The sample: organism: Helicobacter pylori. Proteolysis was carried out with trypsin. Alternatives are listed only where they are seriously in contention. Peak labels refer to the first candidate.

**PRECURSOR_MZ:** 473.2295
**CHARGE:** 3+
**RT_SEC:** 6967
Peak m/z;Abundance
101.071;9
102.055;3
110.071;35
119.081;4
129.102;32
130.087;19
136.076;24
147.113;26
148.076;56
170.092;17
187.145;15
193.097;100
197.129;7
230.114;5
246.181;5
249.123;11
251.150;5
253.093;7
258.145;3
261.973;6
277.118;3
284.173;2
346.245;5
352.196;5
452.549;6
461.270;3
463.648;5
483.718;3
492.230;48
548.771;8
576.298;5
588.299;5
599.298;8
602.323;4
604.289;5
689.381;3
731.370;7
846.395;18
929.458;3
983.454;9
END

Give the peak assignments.
y(1) +K = 147.113, y(2) +V = 246.181, y(5) +NNQ = 602.323, y(6) +E = 731.370, y(7) +D = 846.395, y(8) +H = 983.454, y(8)^2+ = 492.230, y(9)^2+ +I = 548.771, y(10)^2+ +T = 599.298, y(1)-H2O = 129.102, y(1)-NH3 = 130.087, y(8)-NH3^2+ = 483.718, a(1) = 193.097, int IH = 251.150, int HD = 253.093, int TIH = 352.196, imm. Q = 101.071, imm. E = 102.055, imm. H = 110.071, imm. Y = 136.076

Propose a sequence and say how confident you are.
(+57.02)-YTIHDENNQVK [good, 85%]

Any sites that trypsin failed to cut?
Zero missed sites.

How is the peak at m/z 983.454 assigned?
For m/z 983.454, the assignment is y(8): the last 8 residues (HDENNQVK), charge 1+.

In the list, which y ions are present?
y1, y2, y5, y6, y7, y8, y9 and y10.